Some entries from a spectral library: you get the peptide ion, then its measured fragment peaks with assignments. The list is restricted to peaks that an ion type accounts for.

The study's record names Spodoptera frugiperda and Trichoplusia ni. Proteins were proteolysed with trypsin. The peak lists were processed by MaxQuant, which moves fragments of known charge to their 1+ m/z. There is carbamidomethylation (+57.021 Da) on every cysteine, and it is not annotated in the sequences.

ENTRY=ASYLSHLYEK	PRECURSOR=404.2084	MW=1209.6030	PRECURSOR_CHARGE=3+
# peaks
- '129.103','29.2' y1-H2O
- '130.087','30.9' y1-NH3
- '131.082','31.1' a2
- '136.076','100.0' imm Y
- '147.113','35.1' y1
- '159.076','17.3' b2
- '258.144','18.8' y2-H2O
- '276.154','11.9' y2
- '320.171','5.7' LSH-H2O internal
- '338.183','53.4' LSH internal
- '345.184','6.4' y5++
- '388.701','16.0' y6++
- '439.219','23.2' y3
- '445.247','4.7' y7++
- '451.268','6.7' LSHL internal
- '501.244','8.9' YLSH internal
- '552.304','34.6' y4
- '689.360','17.7' y5
- '776.393','70.5' y6
- '889.479','30.8' y7
Estimated confidence: firm

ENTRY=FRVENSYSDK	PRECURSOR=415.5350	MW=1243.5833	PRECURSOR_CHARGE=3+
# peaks
- '120.081','49.0' imm F
- '129.103','55.1' y1-H2O
- '130.087','37.7' y1-NH3
- '136.076','100.0' imm Y
- '147.113','84.9' y1
- '262.140','70.2' y2
- '287.151','74.0' b2-NH3
- '304.177','62.5' b2
- '331.162','15.1' y3-H2O
- '375.249','14.8' a3
- '403.243','16.2' b3
- '504.291','22.5' a4
- '512.233','57.9' y4
- '532.289','99.1' b4
- '599.266','32.5' y5
- '646.331','85.6' b5
- '705.369','31.5' a6
- '733.362','19.7' b6
Estimated confidence: firm

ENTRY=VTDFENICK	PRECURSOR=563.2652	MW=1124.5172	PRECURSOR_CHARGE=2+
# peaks
- '120.081','6.7' imm F
- '129.102','1.2' y1-H2O
- '130.086','1.1' y1-NH3
- '147.113','5.3' y1
- '173.129','42.6' a2
- '183.113','6.0' b2-H2O
- '189.087','3.2' TD-CO internal
- '201.123','22.5' b2
- '217.082','5.9' TD internal
- '235.108','6.3' DF-CO internal
- '244.093','3.8' EN internal
- '263.104','3.1' DF internal
- '277.118','1.2' FE internal
- '289.132','2.7' y2-H2O
- '298.140','7.7' b3-H2O
- '307.144','40.1' y2
- '316.150','6.1' b3
- '364.153','3.9' TDF internal
- '391.162','3.3' FEN internal
- '392.149','3.1' DFE internal
- '405.692','1.1' y6++
- '420.228','9.9' y3
- '493.193','1.3' TDFE internal
- '506.185','9.7' DFEN internal
- '517.245','3.2' y4-NH3
- '534.272','21.7' y4
- '574.246','1.2' b5-H2O
- '645.303','4.6' y5-H2O
- '663.314','23.9' y5
- '810.383','45.5' y6
- '907.398','2.9' y7-H2O
- '908.389','4.4' y7-NH3
- '925.410','100.0' y7
- '1008.453','6.2' y8-H2O
- '1026.458','72.3' y8
Estimated confidence: firm

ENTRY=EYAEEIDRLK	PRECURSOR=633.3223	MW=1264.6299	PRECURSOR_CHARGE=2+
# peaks
- '129.102','1.1' y1-H2O
- '136.075','3.0' imm Y
- '147.112','3.0' y1
- '265.119','16.0' a2
- '275.103','2.5' b2-H2O
- '293.112','4.2' b2
- '346.138','2.3' b3-H2O
- '364.149','1.2' b3
- '416.297','2.9' y3
- '442.749','1.4' y7-H2O++
- '451.747','1.1' y7++
- '487.269','3.5' y8++
- '531.324','4.7' y4
- '568.801','2.9' y9++
- '644.413','6.9' y5
- '773.454','8.6' y6
- '884.484','2.4' y7-H2O
- '885.471','1.1' y7-NH3
- '902.498','12.0' y7
- '973.530','20.2' y8
- '1265.637','100.0' precursor
Estimated confidence: firm